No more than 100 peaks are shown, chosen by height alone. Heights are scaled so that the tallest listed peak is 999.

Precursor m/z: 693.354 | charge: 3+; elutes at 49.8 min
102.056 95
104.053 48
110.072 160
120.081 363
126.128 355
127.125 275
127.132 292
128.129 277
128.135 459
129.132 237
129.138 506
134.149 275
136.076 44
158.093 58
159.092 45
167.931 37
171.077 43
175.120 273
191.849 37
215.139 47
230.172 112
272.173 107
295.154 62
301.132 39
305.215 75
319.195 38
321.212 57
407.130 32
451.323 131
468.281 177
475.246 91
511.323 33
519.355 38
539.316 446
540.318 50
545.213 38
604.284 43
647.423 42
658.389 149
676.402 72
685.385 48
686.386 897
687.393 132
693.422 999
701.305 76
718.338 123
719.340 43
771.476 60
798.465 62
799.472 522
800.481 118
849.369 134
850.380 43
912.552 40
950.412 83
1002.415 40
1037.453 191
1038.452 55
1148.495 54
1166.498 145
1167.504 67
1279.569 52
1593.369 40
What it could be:
* [TMTpro]-YAFLLESTMNEYHR, very high
Chemical formula: C88[13C]7H141N21[15N]2O27S; Matched intensity: 79%; Protein's organism: Mus musculus; Measured neutral mass: 2077.040 Da
What each peak is: 175.120 (y1) | 475.246 (y3) | 604.284 (y4) | 718.338 (y5) | 849.369 (y6) | 950.412 (y7) | 1037.453 (y8) | 1166.498 (y9) | 1279.569 (y10) | 468.281 (b1) | 539.316 (b2) | 686.386 (b3) | 799.472 (b4) | 912.552 (b5) | 158.093 (y1-NH3) | 295.154 (y2-NH3) | 701.305 (y5-NH3) | 1148.495 (y9-H2O) | 511.323 (a2) | 658.389 (a3) | 771.476 (a4) | 301.132 (int. YH) | 102.056 (imm. E) | 104.053 (imm. M) | 110.072 (imm. H) | 120.081 (imm. F) | 136.076 (imm. Y) | 305.215 (tag ion) | 126.128 (reporter) | 127.125 (reporter) | 127.132 (reporter) | 128.129 (reporter) | 128.135 (reporter) | 129.132 (reporter) | 129.138 (reporter) | 134.149 (reporter) | 540.318 (b2 13C) | 687.393 (b3 13C) | 719.340 (y5 13C) | 800.481 (b4 13C) | 850.380 (y6 13C) | 1038.452 (y8 13C) | 1167.504 (y9 13C)

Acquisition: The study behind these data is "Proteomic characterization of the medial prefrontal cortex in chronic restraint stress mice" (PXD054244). Sample species: Mus musculus. Recorded for this sample: material: medial prefrontal cortex. Enzyme: trypsin. Recorded on Orbitrap Fusion Lumos.